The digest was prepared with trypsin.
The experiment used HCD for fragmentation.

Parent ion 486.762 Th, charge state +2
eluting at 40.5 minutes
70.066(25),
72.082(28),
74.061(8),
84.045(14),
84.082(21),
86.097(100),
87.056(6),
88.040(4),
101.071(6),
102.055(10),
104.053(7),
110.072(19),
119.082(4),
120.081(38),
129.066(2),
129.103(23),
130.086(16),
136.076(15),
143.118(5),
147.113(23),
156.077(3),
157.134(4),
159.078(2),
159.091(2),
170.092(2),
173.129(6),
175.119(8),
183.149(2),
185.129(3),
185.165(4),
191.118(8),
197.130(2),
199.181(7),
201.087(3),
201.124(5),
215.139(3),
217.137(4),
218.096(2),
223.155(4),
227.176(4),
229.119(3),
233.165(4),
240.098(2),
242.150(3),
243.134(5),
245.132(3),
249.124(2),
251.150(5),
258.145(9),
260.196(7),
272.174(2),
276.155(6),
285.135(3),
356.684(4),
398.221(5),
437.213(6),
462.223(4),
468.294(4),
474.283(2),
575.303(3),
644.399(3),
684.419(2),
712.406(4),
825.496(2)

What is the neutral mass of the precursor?
Computed: 971.509 Da. Method: (m/z − 1.00728) × 2.

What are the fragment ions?
y1 147.11
y2 276.16
y4 462.22
y5 575.30
y6^2+ 356.68
b3 398.22
y1-H2O 129.10
y1-NH3 130.09
y2-H2O 258.15
a2 233.17
LA-CO internal 157.13
LA internal 185.13
HL-CO internal 223.16
HL internal 251.15
FH internal 285.14
HLAD internal 437.21
imm E-H2O 84.05
imm K-NH3 84.08
imm L/I 86.10
imm D 88.04
imm E 102.06
imm H 110.07
imm F 120.08

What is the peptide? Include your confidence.
* LFHLADEK [firm]

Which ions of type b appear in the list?
b3.

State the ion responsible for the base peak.
Peak m/z 86.097 -> imm L/I: the immonium ion of leucine or isoleucine.